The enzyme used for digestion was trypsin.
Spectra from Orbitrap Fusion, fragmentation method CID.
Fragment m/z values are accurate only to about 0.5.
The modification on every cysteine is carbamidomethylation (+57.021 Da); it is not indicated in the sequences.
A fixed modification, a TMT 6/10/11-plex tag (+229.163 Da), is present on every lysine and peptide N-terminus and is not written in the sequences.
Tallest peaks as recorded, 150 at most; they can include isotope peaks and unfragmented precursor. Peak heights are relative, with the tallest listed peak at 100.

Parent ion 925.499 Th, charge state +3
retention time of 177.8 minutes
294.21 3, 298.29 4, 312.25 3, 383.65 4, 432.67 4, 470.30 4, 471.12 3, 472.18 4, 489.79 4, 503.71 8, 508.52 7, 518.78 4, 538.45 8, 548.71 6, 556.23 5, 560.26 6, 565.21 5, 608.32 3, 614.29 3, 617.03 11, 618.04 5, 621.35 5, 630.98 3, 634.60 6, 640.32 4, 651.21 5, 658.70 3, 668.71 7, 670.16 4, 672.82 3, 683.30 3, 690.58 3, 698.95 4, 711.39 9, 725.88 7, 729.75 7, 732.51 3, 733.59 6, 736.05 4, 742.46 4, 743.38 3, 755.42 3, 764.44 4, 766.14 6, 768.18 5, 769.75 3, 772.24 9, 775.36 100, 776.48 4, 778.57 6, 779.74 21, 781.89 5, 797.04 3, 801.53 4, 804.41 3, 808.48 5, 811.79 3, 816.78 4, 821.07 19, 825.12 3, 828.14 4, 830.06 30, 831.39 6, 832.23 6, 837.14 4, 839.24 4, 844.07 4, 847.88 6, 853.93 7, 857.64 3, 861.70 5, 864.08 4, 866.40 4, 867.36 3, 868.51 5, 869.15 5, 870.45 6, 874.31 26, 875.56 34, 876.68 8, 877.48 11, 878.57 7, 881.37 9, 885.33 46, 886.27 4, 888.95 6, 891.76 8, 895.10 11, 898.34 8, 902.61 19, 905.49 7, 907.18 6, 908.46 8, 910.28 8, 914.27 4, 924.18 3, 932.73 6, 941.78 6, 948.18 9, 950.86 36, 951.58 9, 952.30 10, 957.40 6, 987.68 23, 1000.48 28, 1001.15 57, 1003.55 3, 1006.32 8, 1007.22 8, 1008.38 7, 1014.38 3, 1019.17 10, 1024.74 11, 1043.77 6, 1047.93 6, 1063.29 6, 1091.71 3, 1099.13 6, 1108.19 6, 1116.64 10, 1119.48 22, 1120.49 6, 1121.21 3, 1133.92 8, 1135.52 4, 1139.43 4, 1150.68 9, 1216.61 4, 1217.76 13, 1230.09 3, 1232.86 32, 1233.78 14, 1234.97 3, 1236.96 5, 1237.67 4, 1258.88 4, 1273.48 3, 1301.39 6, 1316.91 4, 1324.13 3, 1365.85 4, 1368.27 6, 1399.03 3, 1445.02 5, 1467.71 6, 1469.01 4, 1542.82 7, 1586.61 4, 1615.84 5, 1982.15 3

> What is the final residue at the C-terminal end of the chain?
That is arginine (R).

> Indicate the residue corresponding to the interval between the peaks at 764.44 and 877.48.
It works out to 113.04, which fits leucine or isoleucine (L/I) (residue mass 113.08).

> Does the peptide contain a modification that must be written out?
Nope.

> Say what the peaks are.
503.71 b6^2; 617.03 b8^2; 764.44 b4; 772.24 y14^2; 775.36 y7; 776.48 y7 isotope; 779.74 b11^2; 821.07 b12-18^2; 830.06 b12^2; 874.31 y8; 877.48 b5; 878.57 b5 isotope; 885.33 y16^2; 950.86 b14^2; 987.68 y9; 1000.48 b15^2; 1006.32 y18^2; 1116.64 y10; 1119.48 b7; 1120.49 b7 isotope; 1217.76 y11; 1232.86 b8; 1233.78 b8 isotope; 1542.82 y14

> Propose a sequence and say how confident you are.
EQNYLEILPEVTEIVPVADFAR
Est. probability: 99%

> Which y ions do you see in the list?
y7, y8, y9, y10, y11, y14, y16 and y18.

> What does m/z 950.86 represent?
Peak m/z 950.86 -> b14^2: the first 14 residues (EQNYLEILPEVTEI), charge 2+.

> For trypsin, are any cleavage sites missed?
Zero.

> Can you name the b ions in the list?
b4, b5, b6, b7, b8, b11, b12, b14 and b15.